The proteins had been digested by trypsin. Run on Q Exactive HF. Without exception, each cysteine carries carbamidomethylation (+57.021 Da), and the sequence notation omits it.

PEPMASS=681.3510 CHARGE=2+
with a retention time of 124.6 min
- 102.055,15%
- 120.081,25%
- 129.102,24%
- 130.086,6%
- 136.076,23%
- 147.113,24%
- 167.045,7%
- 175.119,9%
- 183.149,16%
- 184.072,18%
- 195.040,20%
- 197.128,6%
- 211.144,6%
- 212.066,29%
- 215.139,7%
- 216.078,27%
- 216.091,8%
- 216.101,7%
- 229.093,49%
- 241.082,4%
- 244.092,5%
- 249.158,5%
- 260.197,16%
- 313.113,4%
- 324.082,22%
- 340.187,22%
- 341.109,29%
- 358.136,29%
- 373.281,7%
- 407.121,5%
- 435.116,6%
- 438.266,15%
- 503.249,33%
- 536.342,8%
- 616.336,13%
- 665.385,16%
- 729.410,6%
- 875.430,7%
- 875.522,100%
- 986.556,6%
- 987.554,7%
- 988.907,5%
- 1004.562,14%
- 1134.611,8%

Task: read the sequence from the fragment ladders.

The precursor sits at m/z 681.3510 with charge 2+, so the neutral mass is 1360.687 Da.

Stepping through the y ions from the C-terminus, beginning from water plus a proton (19.018):
y1 147.113: +128.095 = K
y2 260.197: +113.084 = L/I
y3 373.281: +113.084 = L/I
y4 536.342: +163.061 = Y
y5 665.385: +129.043 = E
y7 875.522: +210.137 = a mass that would fit L/I + P
y8 1004.562: +129.040 = E
Subtract the last y ion from the whole peptide (MH+): 357.13 = an open gap

Take a proton (1.007) as the start and read the b series from the N-terminus:
b2 229.093: +228.086 = a mass that would fit M + P, or N + N
b3 358.136: +129.043 = E

Partial sequence: [gap 228.086]EE[gap 210.137]EYLLK. Mass does not tell L from I, so L stands for either.

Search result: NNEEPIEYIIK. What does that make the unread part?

NN weighs 228.086, for the gap of 228.086.
PI weighs 210.137, for the gap of 210.137.
Total: 1360.687 Da calculated, 1360.687 Da from the precursor.

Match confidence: 99%
Ion assignments:
ion	m/z
y1	147.113
y2	260.197
y3	373.281
y4	536.342
y5	665.385
y7	875.522
y7²⁺	438.266
y8	1004.562
b2	229.093
b3	358.136
y1-H2O	129.102
y1-NH3	130.086
y8-H2O	986.556
b2-NH3	212.066
b3-NH3	341.109
int PI-CO	183.149
int PI	211.144
int NE	244.092
int EPI	340.187
int PIEY	503.249
int PIEYI	616.336
imm(E)	102.055
imm(Y)	136.076
y8-H2O isotope	987.554